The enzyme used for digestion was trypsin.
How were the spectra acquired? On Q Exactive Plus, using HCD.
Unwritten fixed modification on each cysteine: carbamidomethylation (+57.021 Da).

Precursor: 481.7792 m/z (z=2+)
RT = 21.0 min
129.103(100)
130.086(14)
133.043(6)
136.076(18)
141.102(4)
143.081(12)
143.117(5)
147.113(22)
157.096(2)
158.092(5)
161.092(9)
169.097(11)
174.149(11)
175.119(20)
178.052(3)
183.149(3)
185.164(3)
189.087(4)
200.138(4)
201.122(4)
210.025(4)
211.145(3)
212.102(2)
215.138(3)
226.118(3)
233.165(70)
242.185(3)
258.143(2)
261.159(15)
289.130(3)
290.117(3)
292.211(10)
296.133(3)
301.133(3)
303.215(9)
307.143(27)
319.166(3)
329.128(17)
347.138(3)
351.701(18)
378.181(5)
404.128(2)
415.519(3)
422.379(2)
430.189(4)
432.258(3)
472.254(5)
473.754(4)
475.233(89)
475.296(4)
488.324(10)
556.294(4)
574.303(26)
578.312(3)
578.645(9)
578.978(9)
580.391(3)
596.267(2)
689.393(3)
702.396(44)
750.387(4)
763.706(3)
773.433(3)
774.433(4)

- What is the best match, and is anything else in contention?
  FIKVPACK (99%)

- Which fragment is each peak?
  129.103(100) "y1-H2O"
130.086(14) "y1-NH3"
133.043(6) "imm(C(cam))"
136.076(18) "?"
141.102(4) "internal PA-CO"
143.081(12) "?"
143.117(5) "?"
147.113(22) "y1"
157.096(2) "?"
158.092(5) "?"
161.092(9) "?"
169.097(11) "internal PA"
174.149(11) "?"
175.119(20) "?"
178.052(3) "?"
183.149(3) "?"
185.164(3) "?"
189.087(4) "?"
200.138(4) "?"
201.122(4) "?"
210.025(4) "?"
211.145(3) "?"
212.102(2) "?"
215.138(3) "?"
226.118(3) "?"
233.165(70) "a2"
242.185(3) "internal IK"
258.143(2) "?"
261.159(15) "b2"
289.130(3) "y2-H2O"
290.117(3) "y2-NH3"
292.211(10) "?"
296.133(3) "?"
301.133(3) "?"
303.215(9) "?"
307.143(27) "y2"
319.166(3) "?"
329.128(17) "internal PAC"
347.138(3) "?"
351.701(18) "y6²⁺"
378.181(5) "y3"
404.128(2) "?"
415.519(3) "?"
422.379(2) "?"
430.189(4) "?"
432.258(3) "?"
472.254(5) "?"
473.754(4) "?"
475.233(89) "y4"
475.296(4) "?"
488.324(10) "b4"
556.294(4) "?"
574.303(26) "y5"
578.312(3) "?"
578.645(9) "?"
578.978(9) "?"
580.391(3) "?"
596.267(2) "?"
689.393(3) "?"
702.396(44) "y6"
750.387(4) "?"
763.706(3) "?"
773.433(3) "?"
774.433(4) "?"

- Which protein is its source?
  Proteasomal ubiquitin receptor ADRM1 homolog (adrm1-1, Q556N5), residues 66 to 73.

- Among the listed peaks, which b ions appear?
  b2 and b4.